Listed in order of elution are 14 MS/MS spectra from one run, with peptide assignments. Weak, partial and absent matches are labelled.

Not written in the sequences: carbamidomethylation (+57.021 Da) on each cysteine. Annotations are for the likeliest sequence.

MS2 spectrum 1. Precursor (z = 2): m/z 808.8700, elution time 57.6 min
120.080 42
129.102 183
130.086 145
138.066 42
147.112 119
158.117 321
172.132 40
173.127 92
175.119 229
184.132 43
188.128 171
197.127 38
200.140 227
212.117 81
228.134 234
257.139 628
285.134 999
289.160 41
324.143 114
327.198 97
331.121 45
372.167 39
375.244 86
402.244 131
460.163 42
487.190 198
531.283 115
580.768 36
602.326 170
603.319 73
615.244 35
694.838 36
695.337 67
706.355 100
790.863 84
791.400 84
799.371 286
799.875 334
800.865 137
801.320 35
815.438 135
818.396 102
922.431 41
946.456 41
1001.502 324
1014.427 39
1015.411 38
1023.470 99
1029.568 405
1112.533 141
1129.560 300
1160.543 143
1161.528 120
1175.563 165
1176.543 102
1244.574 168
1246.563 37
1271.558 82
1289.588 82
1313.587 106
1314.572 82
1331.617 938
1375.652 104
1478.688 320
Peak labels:
y1: 175.119
y2: 289.160
y3: 402.244
y4: 531.283
y5: 602.326
y7: 815.438
y9: 1001.502
y10: 1129.560
y11: 1244.574
y12: 1331.617
y13: 1478.688
b2: 285.134
b3: 372.167
b4: 487.190
b5: 615.244
b7: 801.320
b9: 1014.427
y10-NH3: 1112.533
a2: 257.139
p-H2O++: 799.371
internal IN-CO: 200.140
internal IN: 228.134
imm. F: 120.080
p-H2O++ isotope: 799.875
Possible peptides:
1) HFSDQGENVAEINR with an M+1 precursor, probability 90%
Molecular formula: C67H102N22O25 | Backbone bonds with an ion: 11 of 13 | Protein's organism: Homo sapiens

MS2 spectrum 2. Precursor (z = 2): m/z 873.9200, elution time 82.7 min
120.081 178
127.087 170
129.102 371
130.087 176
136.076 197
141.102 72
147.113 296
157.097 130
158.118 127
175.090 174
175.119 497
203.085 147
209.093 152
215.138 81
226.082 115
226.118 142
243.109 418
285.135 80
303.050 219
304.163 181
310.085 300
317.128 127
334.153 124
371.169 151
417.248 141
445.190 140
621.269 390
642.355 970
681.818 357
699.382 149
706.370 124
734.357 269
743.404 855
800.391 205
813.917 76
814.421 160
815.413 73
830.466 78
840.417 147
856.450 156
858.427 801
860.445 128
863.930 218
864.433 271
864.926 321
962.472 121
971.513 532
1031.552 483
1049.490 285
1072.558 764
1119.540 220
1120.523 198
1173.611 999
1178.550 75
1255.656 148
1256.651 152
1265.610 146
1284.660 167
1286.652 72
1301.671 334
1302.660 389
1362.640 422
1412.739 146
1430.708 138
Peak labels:
y1: 175.119
y2: 304.163
y3: 417.248
y5: 642.355
y6: 743.404
y7: 858.427
y8: 971.513
y9: 1072.558
y10: 1173.611
y11: 1302.660
y12: 1430.708
b2: 203.085
b3: 317.128
b4: 445.190
y7-H2O: 840.417
y11-H2O: 1284.660
a2: 175.090
p-H2O++: 864.926
internal TL: 215.138
internal PQ: 226.118
internal NQ: 243.109
Possible peptides:
1) AMNQQ(deam)TTLDTPQLER, probability 90%
2) AMNQ(deam)QTTLDTPQLER, probability 5%
Molecular formula: C71H119N21O28S | Error: +0.0 ppm | Backbone bonds with an ion: 12 of 14 | Protein's organism: Homo sapiens

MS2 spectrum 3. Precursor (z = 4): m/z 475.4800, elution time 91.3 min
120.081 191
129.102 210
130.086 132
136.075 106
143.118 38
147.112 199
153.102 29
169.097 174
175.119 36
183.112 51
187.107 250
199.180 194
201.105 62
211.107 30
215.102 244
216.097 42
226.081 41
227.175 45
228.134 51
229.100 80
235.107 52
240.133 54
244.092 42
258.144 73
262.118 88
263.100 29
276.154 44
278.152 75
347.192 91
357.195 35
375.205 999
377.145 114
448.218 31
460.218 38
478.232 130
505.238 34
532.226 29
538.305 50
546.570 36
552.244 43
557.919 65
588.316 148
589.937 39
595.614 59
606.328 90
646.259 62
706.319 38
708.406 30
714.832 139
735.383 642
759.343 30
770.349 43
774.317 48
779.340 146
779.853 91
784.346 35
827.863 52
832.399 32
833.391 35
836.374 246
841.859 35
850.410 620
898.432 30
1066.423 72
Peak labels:
y1: 147.112
y2: 276.154
y3: 347.192
y4: 478.232
y5: 606.328
y7: 898.432
y11++: 714.832
y13++: 836.374
y13+++: 557.919
y14+++: 595.614
b2: 227.175
y1-H2O: 129.102
y1-NH3: 130.086
y2-H2O: 258.144
y4-H2O: 460.218
y5-H2O: 588.316
y8-NH3++: 505.238
y11-NH3++: 706.319
y12-H2O++: 770.349
y13-NH3++: 827.863
a2: 199.180
internal YEKM: 552.244
imm. Y: 136.075
Possible peptides:
1) ILNEMRDQYEKMAEK with an M+1 precursor, probability 85%
2) ILN(deam)EMRDQYEKMAEK, probability 5%
Molecular formula: C80H132N22O27S2 | Backbone bonds with an ion: 9 of 14

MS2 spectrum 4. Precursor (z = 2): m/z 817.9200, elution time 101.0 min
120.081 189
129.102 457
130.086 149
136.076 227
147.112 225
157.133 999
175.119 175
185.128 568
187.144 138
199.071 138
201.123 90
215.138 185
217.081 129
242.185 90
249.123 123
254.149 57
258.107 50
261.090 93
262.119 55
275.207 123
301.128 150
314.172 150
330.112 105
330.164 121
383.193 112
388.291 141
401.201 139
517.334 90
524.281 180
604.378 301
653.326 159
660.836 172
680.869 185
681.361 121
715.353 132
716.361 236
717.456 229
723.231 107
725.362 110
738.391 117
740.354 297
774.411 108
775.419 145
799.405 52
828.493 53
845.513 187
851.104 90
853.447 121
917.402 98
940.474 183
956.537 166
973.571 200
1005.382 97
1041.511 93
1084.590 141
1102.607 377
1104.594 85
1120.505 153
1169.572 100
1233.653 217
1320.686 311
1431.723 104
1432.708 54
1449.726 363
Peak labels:
y1: 147.112
y2: 275.207
y3: 388.291
y4: 517.334
y6: 717.456
y7: 845.513
y8: 973.571
y9: 1102.607
y10: 1233.653
y11: 1320.686
y11++: 660.836
y12: 1449.726
y12++: 725.362
b2: 185.128
b3: 314.172
b4: 401.201
b8: 917.402
y1-H2O: 129.102
y1-NH3: 130.086
y7-NH3: 828.493
y8-NH3: 956.537
y9-H2O: 1084.590
y12-H2O: 1431.723
y12-NH3: 1432.708
y12-H2O++: 716.361
b4-H2O: 383.193
a2: 157.133
internal ES-H2O: 199.071
internal LS: 201.123
internal ES: 217.081
internal LK: 242.185
internal EQ: 258.107
internal ME: 261.090
internal IES: 330.164
Possible peptides:
1) AIESMEQQLSELKK with an M+1 precursor, probability 90%
Molecular formula: C69H120N18O25S | Backbone bonds with an ion: 11 of 13 | Protein's organism: Homo sapiens

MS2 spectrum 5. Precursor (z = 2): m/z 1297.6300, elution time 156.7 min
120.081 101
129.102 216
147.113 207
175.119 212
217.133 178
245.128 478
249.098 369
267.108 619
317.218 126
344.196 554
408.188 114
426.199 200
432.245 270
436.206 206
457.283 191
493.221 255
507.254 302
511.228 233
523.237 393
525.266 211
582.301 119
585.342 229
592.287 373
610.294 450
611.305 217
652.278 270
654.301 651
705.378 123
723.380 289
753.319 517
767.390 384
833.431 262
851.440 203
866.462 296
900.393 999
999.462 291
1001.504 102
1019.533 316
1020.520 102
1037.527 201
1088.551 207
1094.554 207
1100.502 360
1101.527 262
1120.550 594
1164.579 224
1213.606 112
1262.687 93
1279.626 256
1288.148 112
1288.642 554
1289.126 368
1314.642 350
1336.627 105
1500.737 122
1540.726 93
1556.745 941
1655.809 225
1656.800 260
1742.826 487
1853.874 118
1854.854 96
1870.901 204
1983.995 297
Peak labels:
y1: 147.113
y4: 436.206
y5: 523.237
y6: 652.278
y7: 753.319
y8: 900.393
y9: 999.462
y10: 1100.502
y11: 1213.606
y12: 1314.642
y15: 1556.745
y16: 1655.809
y17: 1742.826
y18: 1870.901
y19: 1983.995
b2: 267.108
b4: 511.228
b5: 610.294
b6: 723.380
b7: 851.440
b9: 1037.527
b10: 1094.554
b12: 1279.626
y1-H2O: 129.102
y18-NH3: 1853.874
b2-H2O: 249.098
b4-H2O: 493.221
b5-H2O: 592.287
b6-H2O: 705.378
b7-H2O: 833.431
b9-H2O: 1019.533
b9-NH3: 1020.520
a5: 582.301
p-H2O++: 1288.148
p-NH3++: 1288.642
internal PF-CO: 217.133
internal PF: 245.128
internal PFV: 344.196
internal PFVL: 457.283
internal PFVLQ: 585.342
imm. F: 120.081
y16 isotope: 1656.800
Possible peptides:
1) EHPFVLQSVGGQTLTVFTESSSDK with an M+1 precursor, probability 90%
Molecular formula: C114H177N29O40 | Backbone bonds with an ion: 18 of 23 | Protein's organism: Homo sapiens

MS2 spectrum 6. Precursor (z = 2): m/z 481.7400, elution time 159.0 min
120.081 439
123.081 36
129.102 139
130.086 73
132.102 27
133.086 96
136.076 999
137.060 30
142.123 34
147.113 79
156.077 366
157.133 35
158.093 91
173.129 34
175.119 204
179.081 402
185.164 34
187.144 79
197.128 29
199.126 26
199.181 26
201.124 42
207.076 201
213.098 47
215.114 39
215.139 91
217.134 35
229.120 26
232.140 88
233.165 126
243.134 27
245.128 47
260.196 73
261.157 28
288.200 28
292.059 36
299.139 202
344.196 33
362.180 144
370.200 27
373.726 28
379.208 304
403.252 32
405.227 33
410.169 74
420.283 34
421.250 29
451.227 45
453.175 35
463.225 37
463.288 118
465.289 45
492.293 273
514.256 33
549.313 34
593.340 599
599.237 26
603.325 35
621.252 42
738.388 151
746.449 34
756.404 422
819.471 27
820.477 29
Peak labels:
y1: 175.119
y2: 232.140
y3: 379.208
y4: 492.293
y5: 593.340
y6: 756.404
b1: 207.076
y1-NH3: 158.093
y2-NH3: 215.114
y3-NH3: 362.180
y6-H2O: 738.388
b3-H2O: 453.175
a1: 179.081
internal TL-CO: 187.144
internal TL-H2O: 197.128
internal TL: 215.139
imm. F: 120.081
imm. Y: 136.076
Possible peptides:
1) (carb)-YYTLFGR, probability 99%
Molecular formula: C46H63N11O12 | Error: -0.3 ppm | Backbone bonds with an ion: 6 of 6 | Protein's organism: Homo sapiens

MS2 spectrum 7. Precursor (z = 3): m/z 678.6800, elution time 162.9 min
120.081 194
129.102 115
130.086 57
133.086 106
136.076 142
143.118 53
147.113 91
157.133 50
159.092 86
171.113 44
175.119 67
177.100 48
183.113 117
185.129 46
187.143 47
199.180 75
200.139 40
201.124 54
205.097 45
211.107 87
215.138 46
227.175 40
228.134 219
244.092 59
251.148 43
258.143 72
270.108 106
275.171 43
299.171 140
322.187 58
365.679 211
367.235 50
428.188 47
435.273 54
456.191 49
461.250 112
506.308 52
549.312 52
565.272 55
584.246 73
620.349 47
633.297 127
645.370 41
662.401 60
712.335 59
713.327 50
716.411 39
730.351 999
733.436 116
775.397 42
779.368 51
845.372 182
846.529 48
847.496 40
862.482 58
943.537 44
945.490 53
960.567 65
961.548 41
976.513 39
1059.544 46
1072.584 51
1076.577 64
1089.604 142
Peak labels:
y1: 147.113
y2: 275.171
y3: 461.250
y5: 633.297
y6: 730.351
y6++: 365.679
y7: 845.372
b2: 228.134
b3: 299.171
b6: 662.401
b7: 733.436
b9: 960.567
b10: 1089.604
y1-H2O: 129.102
y1-NH3: 130.086
y2-NH3: 258.143
y6-H2O: 712.335
y6-NH3: 713.327
b2-NH3: 211.107
b6-NH3: 645.370
b7-NH3: 716.411
b9-NH3: 943.537
b10-NH3: 1072.584
a2: 200.139
internal AL-CO: 157.133
internal AL: 185.129
internal LL-CO: 199.180
internal LL: 227.175
internal NE: 244.092
internal LH: 251.148
internal DPG: 270.108
internal LHA: 322.187
internal ALLH: 435.273
internal PGDW: 456.191
internal PGDWQ: 584.246
imm. W: 159.092
Possible peptides:
1) LNALLHALNEVDPGDWQK with an M+1 precursor, probability 60%
2) LNALLHALN(deam)EVDPGDWQK, probability 25%
Protein's organism: Homo sapiens

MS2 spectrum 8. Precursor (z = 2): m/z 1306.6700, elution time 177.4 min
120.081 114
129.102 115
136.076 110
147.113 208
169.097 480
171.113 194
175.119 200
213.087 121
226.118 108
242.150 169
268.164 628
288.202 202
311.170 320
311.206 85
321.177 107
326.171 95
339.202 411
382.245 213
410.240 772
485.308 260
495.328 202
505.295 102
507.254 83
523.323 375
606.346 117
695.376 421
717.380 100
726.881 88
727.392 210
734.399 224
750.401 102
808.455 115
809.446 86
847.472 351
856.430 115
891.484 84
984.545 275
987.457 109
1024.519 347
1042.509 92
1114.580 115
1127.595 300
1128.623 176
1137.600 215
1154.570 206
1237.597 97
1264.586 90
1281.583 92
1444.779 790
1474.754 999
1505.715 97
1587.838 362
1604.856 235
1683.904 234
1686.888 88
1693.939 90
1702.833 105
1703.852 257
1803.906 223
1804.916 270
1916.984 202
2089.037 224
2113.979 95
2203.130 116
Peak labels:
y1: 147.113
y3: 321.177
y5: 505.295
y6: 606.346
y7: 734.399
y9: 984.545
y13: 1474.754
y14: 1587.838
y16: 1803.906
y17: 1916.984
y19: 2089.037
b2: 169.097
b3: 268.164
b4: 339.202
b5: 410.240
b6: 523.323
b8: 695.376
b9: 808.455
b11: 1024.519
b12: 1137.600
y1-H2O: 129.102
y7-NH3: 717.380
b10-H2O: 891.484
a4: 311.206
a5: 382.245
a6: 495.328
internal AV: 171.113
internal IQ: 242.150
internal DLP: 326.171
imm. Y: 136.076
y16 isotope: 1804.916
Possible peptides:
1) PAVAALGDLTDLPTYEHIQTALSSK with an M+1 precursor, probability 90%
Molecular formula: C116H187N29O39 | Backbone bonds with an ion: 15 of 24 | Protein's organism: Homo sapiens

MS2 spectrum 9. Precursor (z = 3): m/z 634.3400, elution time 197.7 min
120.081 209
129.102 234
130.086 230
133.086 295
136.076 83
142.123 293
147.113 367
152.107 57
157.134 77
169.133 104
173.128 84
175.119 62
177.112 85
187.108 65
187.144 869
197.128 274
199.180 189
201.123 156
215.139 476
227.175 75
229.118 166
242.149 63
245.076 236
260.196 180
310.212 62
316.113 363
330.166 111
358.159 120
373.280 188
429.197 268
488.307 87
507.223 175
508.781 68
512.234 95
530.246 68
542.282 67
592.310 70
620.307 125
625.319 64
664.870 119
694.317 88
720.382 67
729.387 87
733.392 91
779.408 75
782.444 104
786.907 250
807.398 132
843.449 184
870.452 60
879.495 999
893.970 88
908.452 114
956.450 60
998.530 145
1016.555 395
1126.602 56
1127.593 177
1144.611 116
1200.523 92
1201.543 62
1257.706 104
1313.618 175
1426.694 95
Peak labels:
y1: 147.113
y2: 260.196
y3: 373.280
y3++: 187.144
y4: 488.307
y6: 782.444
y7: 879.495
y8: 1016.555
y8++: 508.781
y9: 1144.611
y10: 1257.706
y11++: 664.870
y12++: 729.387
y13++: 786.907
y14++: 843.449
y15++: 893.970
b2: 215.139
y1-H2O: 129.102
y1-NH3: 130.086
y9-H2O: 1126.602
y9-NH3: 1127.593
y12-H2O++: 720.382
b2-H2O: 197.128
b3-H2O: 310.212
b6-H2O: 625.319
internal LL-CO: 199.180
internal LD-CO: 201.123
internal LL: 227.175
internal LD: 229.118
internal LQ: 242.149
internal DE: 245.076
internal DEA: 316.113
internal TLD: 330.166
internal LDE: 358.159
internal LDEA: 429.197
internal PFFD: 507.223
internal PFFDL: 620.307
internal PFFDLL: 733.392
imm. F: 120.081
Possible peptides:
1) ITLDEALQHPFFDLLK with an M+1 precursor, probability 90%
Molecular formula: C90H138N20O25 | Backbone bonds with an ion: 14 of 15 | Protein's organism: Homo sapiens

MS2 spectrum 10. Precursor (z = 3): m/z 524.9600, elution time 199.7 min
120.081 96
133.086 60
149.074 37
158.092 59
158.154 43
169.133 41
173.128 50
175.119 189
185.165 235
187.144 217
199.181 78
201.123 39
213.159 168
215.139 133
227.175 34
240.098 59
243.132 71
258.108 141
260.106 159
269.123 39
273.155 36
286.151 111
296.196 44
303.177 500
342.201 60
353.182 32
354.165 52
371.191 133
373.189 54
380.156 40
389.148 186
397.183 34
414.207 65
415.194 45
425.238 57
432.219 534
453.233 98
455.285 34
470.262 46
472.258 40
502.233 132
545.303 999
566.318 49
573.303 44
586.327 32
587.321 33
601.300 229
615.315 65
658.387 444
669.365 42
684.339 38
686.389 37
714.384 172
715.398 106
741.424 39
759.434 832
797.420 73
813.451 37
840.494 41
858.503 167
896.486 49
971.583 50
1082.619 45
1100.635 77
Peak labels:
y1: 175.119
y2: 303.177
y3: 432.219
y4: 545.303
y4++: 273.155
y5: 658.387
y6: 759.434
y7: 858.503
y8: 971.583
y9: 1100.635
b2: 213.159
b4: 472.258
b5: 601.300
b6: 714.384
b7: 813.451
y1-NH3: 158.092
y2-NH3: 286.151
y3-H2O: 414.207
y3-NH3: 415.194
y6-H2O: 741.424
y7-H2O: 840.494
y9-H2O: 1082.619
b8-H2O: 896.486
a2: 185.165
a5: 573.303
a6: 686.389
internal VT-CO: 173.128
internal TL-CO: 187.144
internal LI-CO: 199.181
internal VT: 201.123
internal TL: 215.139
internal LI: 227.175
internal QE-H2O: 240.098
internal EL: 243.132
internal QE: 258.108
internal MQ: 260.106
internal ELV: 342.201
internal QEL-H2O: 353.182
internal QEL: 371.191
internal LMQ: 373.189
internal MQE: 389.148
internal QELV: 470.262
internal LMQE: 502.233
Possible peptides:
1) VLMQELVTLIEQR with an M+1 precursor, probability 90%
Molecular formula: C69H122N18O21S | Backbone bonds with an ion: 10 of 12 | Protein's organism: Homo sapiens

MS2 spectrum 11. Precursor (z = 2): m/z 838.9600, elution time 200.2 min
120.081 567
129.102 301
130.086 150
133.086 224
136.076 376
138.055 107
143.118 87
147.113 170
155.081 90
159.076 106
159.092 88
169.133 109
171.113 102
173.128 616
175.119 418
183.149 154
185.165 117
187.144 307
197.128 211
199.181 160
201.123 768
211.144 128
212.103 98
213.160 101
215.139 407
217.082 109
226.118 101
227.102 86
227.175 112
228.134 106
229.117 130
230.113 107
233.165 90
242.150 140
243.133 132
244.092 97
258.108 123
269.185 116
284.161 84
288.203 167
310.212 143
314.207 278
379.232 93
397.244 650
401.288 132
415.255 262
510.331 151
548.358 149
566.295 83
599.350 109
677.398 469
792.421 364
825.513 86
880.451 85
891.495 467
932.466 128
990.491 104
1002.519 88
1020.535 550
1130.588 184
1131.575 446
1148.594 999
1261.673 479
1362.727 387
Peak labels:
y1: 175.119
y2: 288.203
y3: 401.288
y4: 548.358
y5: 677.398
y6: 792.421
y7: 891.495
y8: 1020.535
y9: 1148.594
y10: 1261.673
y11: 1362.727
b2: 201.123
b3: 314.207
b4: 415.255
y8-H2O: 1002.519
y9-H2O: 1130.588
y9-NH3: 1131.575
b4-H2O: 397.244
b5-H2O: 510.331
a2: 173.128
internal LT-CO: 187.144
internal LT-H2O: 197.128
internal LL-CO: 199.181
internal LT: 215.139
internal LL: 227.175
internal EV: 229.117
internal QE-CO: 230.113
internal IQ: 242.150
internal QE: 258.108
imm. F: 120.081
Possible peptides:
1) SLLTIQEVDEFLLR with an M+1 precursor, probability 90%
Molecular formula: C76H126N18O24 | Backbone bonds with an ion: 12 of 13 | Protein's organism: Homo sapiens

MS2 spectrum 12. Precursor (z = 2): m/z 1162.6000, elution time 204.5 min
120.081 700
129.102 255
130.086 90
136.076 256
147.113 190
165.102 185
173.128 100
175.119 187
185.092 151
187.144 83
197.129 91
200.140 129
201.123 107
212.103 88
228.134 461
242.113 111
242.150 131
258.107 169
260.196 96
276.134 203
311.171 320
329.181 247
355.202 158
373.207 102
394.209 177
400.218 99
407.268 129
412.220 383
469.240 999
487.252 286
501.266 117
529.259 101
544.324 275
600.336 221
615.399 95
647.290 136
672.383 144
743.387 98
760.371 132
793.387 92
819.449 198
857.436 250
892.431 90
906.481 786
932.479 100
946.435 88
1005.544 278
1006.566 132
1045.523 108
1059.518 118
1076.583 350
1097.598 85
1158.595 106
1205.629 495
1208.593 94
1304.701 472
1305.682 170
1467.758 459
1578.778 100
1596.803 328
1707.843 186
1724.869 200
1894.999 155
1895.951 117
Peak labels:
y1: 147.113
y2: 260.196
y3: 407.268
y4: 544.324
y5: 672.383
y6: 819.449
y7: 906.481
y8: 1005.544
y9: 1076.583
y10: 1205.629
y11: 1304.701
y12: 1467.758
y13: 1596.803
y14: 1724.869
b2: 228.134
b3: 329.181
b5: 487.252
b6: 600.336
b8: 857.436
y1-H2O: 129.102
y1-NH3: 130.086
y13-H2O: 1578.778
y14-NH3: 1707.843
b3-H2O: 311.171
b4-H2O: 412.220
b5-H2O: 469.240
a2: 200.140
internal LQ: 242.150
internal QE: 258.107
internal FQ: 276.134
internal ITTG: 373.207
internal TGLQ: 400.218
imm. F: 120.081
imm. Y: 136.076
Possible peptides:
1) (carb)-AITTGLQEYVEAVSFQHFIK, probability 99%
Molecular formula: C107H162N26O32 | Error: +0.3 ppm | Backbone bonds with an ion: 17 of 19 | Protein's organism: Homo sapiens

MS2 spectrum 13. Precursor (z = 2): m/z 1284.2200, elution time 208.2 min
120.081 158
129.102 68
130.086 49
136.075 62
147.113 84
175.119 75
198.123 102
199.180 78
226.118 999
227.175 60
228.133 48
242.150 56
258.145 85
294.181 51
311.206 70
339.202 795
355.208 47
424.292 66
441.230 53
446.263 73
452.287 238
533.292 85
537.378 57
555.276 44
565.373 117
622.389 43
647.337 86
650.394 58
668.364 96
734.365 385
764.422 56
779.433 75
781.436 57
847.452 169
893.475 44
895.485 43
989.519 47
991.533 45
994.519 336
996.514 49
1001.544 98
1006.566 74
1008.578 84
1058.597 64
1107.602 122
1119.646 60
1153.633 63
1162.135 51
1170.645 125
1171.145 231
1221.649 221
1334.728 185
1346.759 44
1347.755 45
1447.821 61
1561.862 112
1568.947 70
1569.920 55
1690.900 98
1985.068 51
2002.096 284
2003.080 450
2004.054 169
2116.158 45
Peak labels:
y1: 147.113
y4: 446.263
y5: 533.292
y6: 647.337
y7: 734.365
y8: 847.452
y9: 994.519
y10: 1107.602
y11: 1221.649
y12: 1334.728
y13: 1447.821
y14: 1561.862
y14++: 781.436
y15: 1690.900
y18: 2002.096
y18++: 1001.544
y21++: 1170.645
b2: 227.175
b4: 452.287
b5: 565.373
b10: 1119.646
y1-H2O: 129.102
y1-NH3: 130.086
y2-H2O: 258.145
y18-NH3: 1985.068
y21-NH3++: 1162.135
a2: 199.180
a4: 424.292
a5: 537.378
internal PQ-CO: 198.123
internal PQ: 226.118
internal NL: 228.133
internal QL: 242.150
internal IPQ: 339.202
internal PTLEN: 555.276
internal PTLENL: 668.364
imm. F: 120.081
y21++ isotope: 1171.145
Possible peptides:
1) LIPQLPTLENLLNIFISNSGIEK with an M+1 precursor, probability 90%
Molecular formula: C118H196N28O35 | Backbone bonds with an ion: 16 of 22

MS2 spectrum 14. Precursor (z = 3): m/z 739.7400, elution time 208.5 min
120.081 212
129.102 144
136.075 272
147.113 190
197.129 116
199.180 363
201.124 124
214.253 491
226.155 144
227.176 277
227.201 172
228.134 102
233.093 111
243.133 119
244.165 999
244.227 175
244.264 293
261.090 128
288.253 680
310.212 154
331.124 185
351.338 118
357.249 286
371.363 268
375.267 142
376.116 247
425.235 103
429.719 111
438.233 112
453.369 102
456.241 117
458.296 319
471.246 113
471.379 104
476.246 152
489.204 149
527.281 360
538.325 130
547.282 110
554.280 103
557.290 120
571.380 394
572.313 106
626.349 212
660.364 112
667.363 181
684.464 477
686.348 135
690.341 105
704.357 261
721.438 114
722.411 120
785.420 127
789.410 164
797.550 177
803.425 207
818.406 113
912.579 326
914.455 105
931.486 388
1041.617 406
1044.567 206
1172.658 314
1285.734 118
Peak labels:
y1: 147.113
y2: 244.165
y3: 357.249
y4: 458.296
y5: 571.380
y6: 684.464
y7: 797.550
y8: 912.579
y9: 1041.617
y10: 1172.658
y11: 1285.734
b2: 227.176
b5: 557.290
b6: 704.357
b7: 803.425
b8: 931.486
b9: 1044.567
y1-H2O: 129.102
y2-H2O: 226.155
b4-NH3: 425.235
b6-H2O: 686.348
b7-H2O: 785.420
b8-NH3: 914.455
a2: 199.180
internal LS: 201.124
internal VQ: 228.134
internal ME-CO: 233.093
internal ME: 261.090
internal SQD: 331.124
internal MED: 376.116
internal EDII: 471.246
internal IMED: 489.204
imm. F: 120.081
Possible peptides:
1) LLSQDFVQIMEDIILTLPK with an M+1 precursor, probability 90%
Molecular formula: C102H170N22O30S | Backbone bonds with an ion: 15 of 18 | Protein's organism: Homo sapiens

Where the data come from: Source organism: Homo sapiens. Sample conditions: run type: fraction series; strain: HEK293; material: cells; dose: 250 µg peptide; fraction: 03. The sample was digested using trypsin. The method of fragmentation was HCD.